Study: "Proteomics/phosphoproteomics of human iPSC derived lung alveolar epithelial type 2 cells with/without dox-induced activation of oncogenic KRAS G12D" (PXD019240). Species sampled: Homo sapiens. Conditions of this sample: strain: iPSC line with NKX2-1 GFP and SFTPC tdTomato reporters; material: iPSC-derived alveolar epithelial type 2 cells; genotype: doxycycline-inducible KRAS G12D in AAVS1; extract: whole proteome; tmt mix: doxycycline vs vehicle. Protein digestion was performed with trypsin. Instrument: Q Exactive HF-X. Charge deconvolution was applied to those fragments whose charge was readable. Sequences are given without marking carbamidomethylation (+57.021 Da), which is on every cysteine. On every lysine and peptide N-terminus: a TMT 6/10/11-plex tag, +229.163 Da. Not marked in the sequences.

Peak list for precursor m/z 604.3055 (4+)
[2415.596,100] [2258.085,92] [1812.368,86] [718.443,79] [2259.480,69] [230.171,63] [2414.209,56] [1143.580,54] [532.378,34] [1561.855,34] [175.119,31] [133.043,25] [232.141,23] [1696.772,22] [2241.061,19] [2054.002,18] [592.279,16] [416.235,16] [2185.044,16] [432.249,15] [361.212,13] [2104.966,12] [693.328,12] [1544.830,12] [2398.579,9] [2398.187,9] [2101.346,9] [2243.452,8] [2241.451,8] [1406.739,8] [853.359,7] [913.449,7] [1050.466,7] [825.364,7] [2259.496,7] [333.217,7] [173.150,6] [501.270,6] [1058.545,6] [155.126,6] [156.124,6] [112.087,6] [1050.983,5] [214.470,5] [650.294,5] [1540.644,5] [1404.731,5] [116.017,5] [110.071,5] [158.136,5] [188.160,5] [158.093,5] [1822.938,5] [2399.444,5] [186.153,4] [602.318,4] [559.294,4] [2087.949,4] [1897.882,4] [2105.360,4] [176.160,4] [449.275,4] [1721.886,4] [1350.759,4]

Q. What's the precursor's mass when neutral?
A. 2413.193 Da, from (m/z − 1.00728) × 4.

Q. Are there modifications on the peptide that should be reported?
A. No reportable modification.

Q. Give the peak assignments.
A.
m/z 718.44: y4
m/z 230.17: whole tag
m/z 2414.21: parent
m/z 532.38: y2
m/z 1561.86: y9
m/z 175.12: y1
m/z 133.04: imm. C(cam)
m/z 1696.77: b10
m/z 2054.00: y13
m/z 592.28: b3
m/z 432.25: b2
m/z 361.21: b1
m/z 693.33: b4
m/z 1544.83: y9-NH3
m/z 853.36: b5
m/z 825.36: a5
m/z 333.22: a1
m/z 112.09: imm. R-NH3
m/z 158.09: y1-NH3
m/z 1822.94: y11
m/z 1721.89: y10
m/z 1350.76: y7

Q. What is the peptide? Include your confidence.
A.
1. MACTCPNCKDGEKR | firm, 99%